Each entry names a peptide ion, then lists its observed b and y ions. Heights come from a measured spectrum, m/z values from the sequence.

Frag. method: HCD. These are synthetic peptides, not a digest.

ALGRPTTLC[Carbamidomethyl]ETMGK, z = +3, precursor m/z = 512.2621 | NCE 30
147.1128 | 50 (y1+); 185.1284 | 90 (b2+); 204.1343 | 110 (y2+); 335.1747 | 70 (y3+); 349.2032 | 10 (b7++);
363.1515 | 40 (y6++); 398.2510 | 20 (b4+); 405.7452 | 10 (b8++); 419.6935 | 20 (y7++); 436.2224 | 80 (y4+);
565.2650 | 100 (y5+); 596.3515 | 20 (b6+); 647.3181 | 10 (y11++); 675.8289 | 999 (y12++); 697.3992 | 160 (b7+);
725.2957 | 260 (y6+); 732.3709 | 200 (y13++); 810.4832 | 60 (b8+); 838.3798 | 50 (y7+); 1137.5278 | 30 (y10+)

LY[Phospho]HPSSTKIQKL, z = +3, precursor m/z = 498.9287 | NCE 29
132.1019 | 220 (y1+); 260.1969 | 240 (y2+); 339.6360 | 40 (b5++); 357.1210 | 330 (b2+); 388.2554 | 50 (y3+);
409.2607 | 60 (y7++); 494.1799 | 799 (b3+); 501.3031 | 599 (y9++); 554.2654 | 40 (b9++); 569.8326 | 480 (y10++);
618.2946 | 50 (b10++); 629.4344 | 70 (y5+); 678.2647 | 50 (b5+); 682.3421 | 390 (b11++); 691.3474 | 999 (y11++);
730.4822 | 50 (y6+); 817.5142 | 190 (y7+); 904.5462 | 140 (y8+); 994.4394 | 50 (b8+); 1001.5990 | 150 (y9+)

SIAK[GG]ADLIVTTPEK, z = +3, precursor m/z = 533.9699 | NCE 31
147.1128 | 110 (y1+); 201.1234 | 300 (b2+); 272.1605 | 30 (b3+); 276.1554 | 40 (y2+); 337.6896 | 40 (y6++);
373.2082 | 699 (y3+); 407.2269 | 30 (b7++); 474.2558 | 220 (y4+); 514.2984 | 60 (b4+); 575.3035 | 599 (y5+);
585.3355 | 70 (b5+); 664.8746 | 60 (y11++); 674.3719 | 999 (y6+); 787.4560 | 200 (y7+); 813.4465 | 420 (b7+);
900.5400 | 50 (y8+); 926.5306 | 170 (b8+); 1015.5670 | 80 (y9+); 1086.6041 | 170 (y10+)

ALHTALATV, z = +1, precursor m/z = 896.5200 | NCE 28
322.1874 | 460 (b3+); 423.2350 | 519 (b4+); 494.2722 | 949 (b5+); 575.3399 | 30 (y6+); 607.3562 | 999 (b6+);
678.3933 | 869 (b7+); 712.3988 | 300 (y7+); 779.4410 | 310 (b8+)

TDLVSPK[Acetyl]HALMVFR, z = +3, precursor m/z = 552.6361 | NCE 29
175.1190 | 40 (y1+); 217.0819 | 360 (b2+); 322.1874 | 30 (y2+); 330.1660 | 270 (b3+); 421.2558 | 40 (y3+);
429.2344 | 40 (b4+); 437.2418 | 50 (y7++); 522.2946 | 120 (y8++); 552.2963 | 90 (y4+); 552.8060 | 40 (b10++);
570.8210 | 759 (y9++); 614.3370 | 999 (y10++); 663.8712 | 250 (y11++); 665.3803 | 110 (y5+); 720.4132 | 230 (y12++);
736.4174 | 180 (y6+); 777.9267 | 70 (y13++); 873.4764 | 260 (y7+); 1043.5819 | 50 (y8+); 1140.6346 | 90 (y9+);
1227.6666 | 40 (y10+)